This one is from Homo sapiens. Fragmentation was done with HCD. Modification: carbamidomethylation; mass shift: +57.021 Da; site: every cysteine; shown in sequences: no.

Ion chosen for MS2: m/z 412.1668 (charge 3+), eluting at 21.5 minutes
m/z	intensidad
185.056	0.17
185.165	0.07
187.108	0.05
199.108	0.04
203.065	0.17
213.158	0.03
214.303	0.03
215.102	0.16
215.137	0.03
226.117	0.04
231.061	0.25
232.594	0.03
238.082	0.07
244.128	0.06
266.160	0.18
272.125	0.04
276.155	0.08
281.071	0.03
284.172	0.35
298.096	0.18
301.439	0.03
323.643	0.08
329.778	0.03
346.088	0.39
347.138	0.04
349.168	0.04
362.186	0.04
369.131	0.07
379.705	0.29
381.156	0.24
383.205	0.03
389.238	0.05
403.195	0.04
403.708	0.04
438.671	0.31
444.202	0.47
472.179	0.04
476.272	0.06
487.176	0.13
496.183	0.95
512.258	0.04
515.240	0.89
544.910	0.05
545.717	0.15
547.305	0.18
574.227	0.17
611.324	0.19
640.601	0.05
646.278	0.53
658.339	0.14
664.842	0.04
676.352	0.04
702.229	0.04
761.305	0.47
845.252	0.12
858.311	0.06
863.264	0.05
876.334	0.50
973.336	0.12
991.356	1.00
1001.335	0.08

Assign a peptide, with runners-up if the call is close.
SGVDDDMACHK (0.99)

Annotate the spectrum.
187.108 internal-VD-CO | 203.065 internal-DD-CO | 215.102 internal-VD | 226.117 b3-H2O | 231.061 internal-DD | 244.128 b3 | 266.160 y2-H2O | 272.125 internal-GVD | 284.172 y2 | 298.096 internal-CH | 323.643 y5 2+ | 346.088 internal-DDD | 369.131 internal-ACH | 381.156 y6 2+ | 438.671 y7 2+ | 444.202 y3 | 487.176 y8-H2O 2+ | 496.183 y8 2+ | 515.240 y4 | 545.717 y9 2+ | 574.227 y10 2+ | 646.278 y5 | 761.305 y6 | 858.311 y7-H2O | 876.334 y7 | 991.356 y8

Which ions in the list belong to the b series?
b3.

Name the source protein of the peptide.
Caspase-3 (CASP3, P42574), residues 176 to 186.